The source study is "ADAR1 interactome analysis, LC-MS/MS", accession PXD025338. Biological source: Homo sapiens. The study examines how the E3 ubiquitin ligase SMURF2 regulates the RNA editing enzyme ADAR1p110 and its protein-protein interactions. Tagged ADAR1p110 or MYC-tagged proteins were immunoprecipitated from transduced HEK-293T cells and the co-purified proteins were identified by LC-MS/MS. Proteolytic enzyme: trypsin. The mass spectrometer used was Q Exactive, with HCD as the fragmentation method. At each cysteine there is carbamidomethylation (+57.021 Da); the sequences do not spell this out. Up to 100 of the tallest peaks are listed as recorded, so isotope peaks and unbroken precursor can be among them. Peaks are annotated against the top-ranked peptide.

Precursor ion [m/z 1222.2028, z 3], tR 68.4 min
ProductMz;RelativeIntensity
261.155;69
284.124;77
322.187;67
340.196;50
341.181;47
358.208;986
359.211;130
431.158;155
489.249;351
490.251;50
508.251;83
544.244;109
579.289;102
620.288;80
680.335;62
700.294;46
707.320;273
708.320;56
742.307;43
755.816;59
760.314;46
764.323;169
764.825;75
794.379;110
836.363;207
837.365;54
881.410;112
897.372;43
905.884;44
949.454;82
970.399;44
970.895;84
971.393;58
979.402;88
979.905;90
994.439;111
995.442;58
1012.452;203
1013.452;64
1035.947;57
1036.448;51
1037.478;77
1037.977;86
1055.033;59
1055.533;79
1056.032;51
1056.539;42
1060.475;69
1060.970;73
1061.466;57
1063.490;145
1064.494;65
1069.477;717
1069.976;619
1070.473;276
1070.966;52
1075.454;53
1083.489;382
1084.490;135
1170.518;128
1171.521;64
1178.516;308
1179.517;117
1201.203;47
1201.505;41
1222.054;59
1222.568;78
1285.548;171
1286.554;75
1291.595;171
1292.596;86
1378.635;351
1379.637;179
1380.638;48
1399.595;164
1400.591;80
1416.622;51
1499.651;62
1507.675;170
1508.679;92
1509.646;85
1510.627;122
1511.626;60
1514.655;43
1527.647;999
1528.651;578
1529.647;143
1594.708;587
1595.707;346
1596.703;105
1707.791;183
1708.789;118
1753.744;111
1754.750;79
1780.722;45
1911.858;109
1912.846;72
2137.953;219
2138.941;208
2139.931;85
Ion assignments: 261.155 y2 +NK; 358.208 y3 +P; 489.249 y4 +M; 620.288 y5 +M; 707.320 y6 +S; 836.363 y7 +E; 949.454 y8 +L; 1063.490 y9 +N; 1178.516 y10 +D; 1291.595 y11 +L; 1378.635 y12 +S; 1507.675 y13 +E; 1594.708 y14 +S; 1707.791 y15 +I; 1911.858 y17 +GM[+15.9949]; 2137.953 y19 +PE; 1069.477 y19++; 322.187 b3 +ALH; 508.251 b5 +GE; 579.289 b6 +A; 680.335 b7 +T; 794.379 b8 +N; 881.410 b9 +S; 1012.452 b10 +M; 1083.489 b11 +A; 1170.518 b12 +S; 1285.548 b13 +D; 1399.595 b14 +N; 700.294 b14++; 1527.647 b15 +Q; 764.323 b15++; 1753.744 b17 +PE; 905.884 b18++ +G; 979.402 b19++ +M[+15.9949]; 1035.947 b20++ +I; 340.196 y3-H2O; 341.181 y3-NH3; 1037.478 y19-CH4SO++; 1060.475 y19-H2O++; 994.439 b10-H2O; 1509.646 b15-H2O; 1510.627 b15-NH3; 755.816 b15-NH3++; 897.372 b18-NH3++; 970.399 b19-H2O++; 970.895 b19-NH3++; 1514.655 b29-NH3++; 1499.651 a15; 284.124 internal-PEG; 431.158 internal-PEGM[+15.9949]; 544.244 internal-PEGM[+15.9949]I; 359.211 y3 13C; 490.251 y4 13C; 708.320 y6 13C; 764.825 b15++ 13C; 837.365 y7 13C; 971.393 b19-NH3++ 13C; 979.905 b19++ 13C; 995.442 b10-H2O 13C; 1013.452 b10 13C; 1036.448 b20++ 13C; 1037.977 y19-CH4SO++ 13C; 1060.970 y19-H2O++ 13C; 1061.466 y19-H2O++ 13C2; 1064.494 y9 13C; 1069.976 y19++ 13C; 1070.473 y19++ 13C2; 1070.966 y19++ 13C3; 1084.490 b11 13C; 1171.521 b12 13C; 1179.517 y10 13C; 1286.554 b13 13C; 1292.596 y11 13C; 1379.637 y12 13C; 1380.638 y12 13C2; 1400.591 b14 13C; 1508.679 y13 13C; 1511.626 b15-NH3 13C; 1528.651 b15 13C; 1529.647 b15 13C2; 1595.707 y14 13C; 1596.703 y14 13C2; 1708.789 y15 13C; 1754.750 b17 13C; 1912.846 y17 13C; 2138.941 y19 13C; 2139.931 y19 13C2
Proposed peptides: {"ALHGEATNSMASDNQPEGM[+15.9949]ISESLDNLESMMPNK": 0.99}
Mods: oxidation on M19
Elemental formula: C147H238N42O59S4
Monoisotopic mass: 3663.5797 Da
Cleavages seen: 28 of 33
Protein: Double-stranded RNA-specific adenosine deaminase (ADAR, P55265)
Location: 679-712
Organism: Homo sapiens
Stretches of unproven order: A1-H3, G4-E5, P16-E17, N33-K34